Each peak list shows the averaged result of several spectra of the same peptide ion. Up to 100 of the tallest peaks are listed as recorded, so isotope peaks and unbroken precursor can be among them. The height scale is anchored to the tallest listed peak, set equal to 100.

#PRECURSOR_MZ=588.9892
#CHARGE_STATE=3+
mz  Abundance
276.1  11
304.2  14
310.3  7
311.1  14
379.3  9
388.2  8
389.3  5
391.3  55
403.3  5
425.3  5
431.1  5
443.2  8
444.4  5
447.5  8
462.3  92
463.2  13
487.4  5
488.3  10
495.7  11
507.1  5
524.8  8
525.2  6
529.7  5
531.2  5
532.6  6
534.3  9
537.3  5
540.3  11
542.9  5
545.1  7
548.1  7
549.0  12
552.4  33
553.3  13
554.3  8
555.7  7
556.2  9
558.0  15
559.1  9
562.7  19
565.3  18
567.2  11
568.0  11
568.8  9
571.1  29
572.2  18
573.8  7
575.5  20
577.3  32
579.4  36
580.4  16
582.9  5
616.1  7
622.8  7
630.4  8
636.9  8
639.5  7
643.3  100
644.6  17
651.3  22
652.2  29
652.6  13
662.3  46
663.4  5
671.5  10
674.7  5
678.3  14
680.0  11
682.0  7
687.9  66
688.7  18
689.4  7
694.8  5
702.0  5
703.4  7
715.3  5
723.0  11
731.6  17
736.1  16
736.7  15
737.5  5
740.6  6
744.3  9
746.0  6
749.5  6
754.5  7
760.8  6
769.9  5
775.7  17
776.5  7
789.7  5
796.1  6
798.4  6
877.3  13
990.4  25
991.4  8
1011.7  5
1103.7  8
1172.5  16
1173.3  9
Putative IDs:
* FQIVYPELLSIASER [0.99]
Theoretical neutral mass: 1763.9458 Da
Matched intensity: 44%
Cleavages seen: 10 of 14
Taxon: Schizosaccharomyces pombe
Residues whose order the peaks leave open: F1-Q2, I3-V4, P6-L8
Matched peaks: 276.1 b2, 304.2 y2, 391.3 y3, 462.3 y4, 463.2 y4 iso1, 488.3 b4, 495.7 b8^2+, 552.4 b9^2+, 558.0 y10^2+, 575.5 y5, 639.5 y11^2+, 643.3 b11-H2O^2+, 651.3 b5, 652.6 b11^2+, 662.3 y6, 663.4 y6 iso1, 687.9 b12^2+, 731.6 b13^2+, 796.1 b14^2+, 990.4 b8, 991.4 b8 iso1, 1103.7 b9

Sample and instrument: The sample is from Schizosaccharomyces pombe. Fragmented by CID. Expect fragment mass errors of up to 0.5 m/z.